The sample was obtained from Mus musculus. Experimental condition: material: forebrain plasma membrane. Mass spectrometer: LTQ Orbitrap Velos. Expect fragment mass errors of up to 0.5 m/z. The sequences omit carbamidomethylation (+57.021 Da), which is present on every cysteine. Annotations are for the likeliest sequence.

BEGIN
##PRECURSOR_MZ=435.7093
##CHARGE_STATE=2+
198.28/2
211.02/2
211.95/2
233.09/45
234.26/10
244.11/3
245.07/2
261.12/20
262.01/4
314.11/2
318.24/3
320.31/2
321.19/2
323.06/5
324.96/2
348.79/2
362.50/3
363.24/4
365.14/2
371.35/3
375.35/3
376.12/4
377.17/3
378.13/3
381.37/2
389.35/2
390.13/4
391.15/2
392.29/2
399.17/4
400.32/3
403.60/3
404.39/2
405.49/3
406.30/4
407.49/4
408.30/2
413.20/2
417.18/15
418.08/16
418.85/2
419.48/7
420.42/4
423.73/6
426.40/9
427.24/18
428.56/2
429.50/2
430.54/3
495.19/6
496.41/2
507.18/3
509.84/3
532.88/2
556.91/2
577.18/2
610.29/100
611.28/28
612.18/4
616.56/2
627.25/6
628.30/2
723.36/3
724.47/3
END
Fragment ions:
610.29 → y5+
723.36 → y6+ +I
261.12 → b2+ +FI
371.35 → b3-H2O+
233.09 → a2+
426.40 → p-H2O++
611.28 → y5+ isotope
Leading candidate: FIQAPS(ph)K
Estimated probability: 50%
Neutral mass: 869.404 Da